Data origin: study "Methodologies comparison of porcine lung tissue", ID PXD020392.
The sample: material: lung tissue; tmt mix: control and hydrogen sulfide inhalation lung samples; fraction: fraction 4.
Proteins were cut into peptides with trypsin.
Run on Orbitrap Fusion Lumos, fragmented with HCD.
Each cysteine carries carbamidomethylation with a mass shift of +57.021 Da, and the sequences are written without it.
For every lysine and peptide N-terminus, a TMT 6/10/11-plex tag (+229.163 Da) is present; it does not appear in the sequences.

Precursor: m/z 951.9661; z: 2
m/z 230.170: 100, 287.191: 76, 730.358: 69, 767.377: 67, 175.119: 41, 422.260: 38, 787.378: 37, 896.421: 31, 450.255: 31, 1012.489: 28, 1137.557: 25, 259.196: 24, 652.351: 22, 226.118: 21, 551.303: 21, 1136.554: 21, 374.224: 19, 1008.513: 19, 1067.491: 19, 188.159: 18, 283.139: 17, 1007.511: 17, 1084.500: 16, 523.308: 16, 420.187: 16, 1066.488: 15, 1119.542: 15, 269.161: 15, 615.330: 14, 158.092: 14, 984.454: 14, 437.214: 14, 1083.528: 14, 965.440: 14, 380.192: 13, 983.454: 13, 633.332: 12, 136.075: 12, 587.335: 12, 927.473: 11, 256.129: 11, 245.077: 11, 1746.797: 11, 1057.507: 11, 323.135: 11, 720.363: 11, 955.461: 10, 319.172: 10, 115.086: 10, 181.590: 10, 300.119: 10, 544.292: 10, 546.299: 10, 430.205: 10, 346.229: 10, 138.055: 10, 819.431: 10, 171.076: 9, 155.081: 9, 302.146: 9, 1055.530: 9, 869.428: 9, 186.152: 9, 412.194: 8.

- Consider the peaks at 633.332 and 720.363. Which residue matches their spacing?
  The gap is 87.031, which matches serine (S), residue mass 87.032.

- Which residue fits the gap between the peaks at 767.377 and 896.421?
  The gap comes to 129.044. The residue that fits is glutamate (E), residue mass 129.043.

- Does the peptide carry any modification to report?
  No reportable modification.

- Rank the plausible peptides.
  {"GYTTDESTVSSVQGSR": "99%"}

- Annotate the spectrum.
  175.119: y(1) | 319.172: y(3) | 546.299: y(5) | 633.332: y(6) | 720.363: y(7) | 819.431: y(8) | 1007.511: y(10) | 1136.554: y(11) | 287.191: b(1) | 450.255: b(2) | 551.303: b(3) | 652.351: b(4) | 767.377: b(5) | 896.421: b(6) | 983.454: b(7) | 1084.500: b(8) | 158.092: y(1)-NH3 | 302.146: y(3)-NH3 | 430.205: y(4)-NH3 | 965.440: b(7)-H2O | 1066.488: b(8)-H2O | 259.196: a(1) | 422.260: a(2) | 523.308: a(3) | 955.461: a(7) | 245.077: internal DE | 136.075: Imm-Y | 230.170: intact tag | 984.454: b(7) isotope | 1008.513: y(10) isotope | 1067.491: b(8)-H2O isotope | 1137.557: y(11) isotope

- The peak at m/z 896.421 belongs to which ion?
  Peak at m/z 896.421, assigned b(6): the first 6 residues (GYTTDE), charge 1+.

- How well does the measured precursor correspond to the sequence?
  We calculate m/z 951.9658, so the error is +0.4 ppm.

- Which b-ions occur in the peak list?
  b1, b2, b3, b4, b5, b6, b7 and b8.

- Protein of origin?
  RNA-binding protein FXR1 (FXR1, A0A8D1A521), residues 395 to 410.